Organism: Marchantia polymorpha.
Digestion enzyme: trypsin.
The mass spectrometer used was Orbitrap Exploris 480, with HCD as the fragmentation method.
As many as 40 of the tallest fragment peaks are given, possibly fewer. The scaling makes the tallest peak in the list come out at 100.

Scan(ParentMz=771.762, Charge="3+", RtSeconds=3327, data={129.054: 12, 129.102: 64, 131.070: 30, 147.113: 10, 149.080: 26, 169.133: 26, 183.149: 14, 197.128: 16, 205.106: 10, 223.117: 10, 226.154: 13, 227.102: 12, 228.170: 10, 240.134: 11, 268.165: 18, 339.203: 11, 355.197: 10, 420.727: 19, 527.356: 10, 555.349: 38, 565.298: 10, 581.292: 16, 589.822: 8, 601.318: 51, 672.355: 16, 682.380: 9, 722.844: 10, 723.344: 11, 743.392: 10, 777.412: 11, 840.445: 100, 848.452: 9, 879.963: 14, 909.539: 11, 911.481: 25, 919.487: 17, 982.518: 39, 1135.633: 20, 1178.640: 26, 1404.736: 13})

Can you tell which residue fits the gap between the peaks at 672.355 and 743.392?
Gap: 71.037 | Match: alanine (A) | Residue mass: 71.037

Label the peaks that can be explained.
{"y1 +K": 147.113, "y5": 601.318, "y6 +A": 672.355, "y7 +A": 743.392, "y8 +P": 840.445, "y8²⁺": 420.727, "y9 +A": 911.481, "y10 +A": 982.518, "y12 +PV": 1178.640, "y12²⁺": 589.822, "y14 +PE": 1404.736, "y17²⁺ +PKE": 879.963, "b2 +KV": 228.170, "b5 +VEV": 555.349, "b8 +PKE": 909.539, "b10 +PE": 1135.633, "y1-H2O": 129.102, "a5": 527.356, "int. VP-CO": 169.133, "int. VP": 197.128, "int. PK": 226.154, "int. EP": 227.102, "int. AAP": 240.134, "int. PVA": 268.165, "int. PVAA": 339.203, "int. PKE": 355.197, "int. PEPVAA": 565.298, "int. PKEPE": 581.292}

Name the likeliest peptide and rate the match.
KVVEVPKEPEPVAAPAAPVEEK (0.99)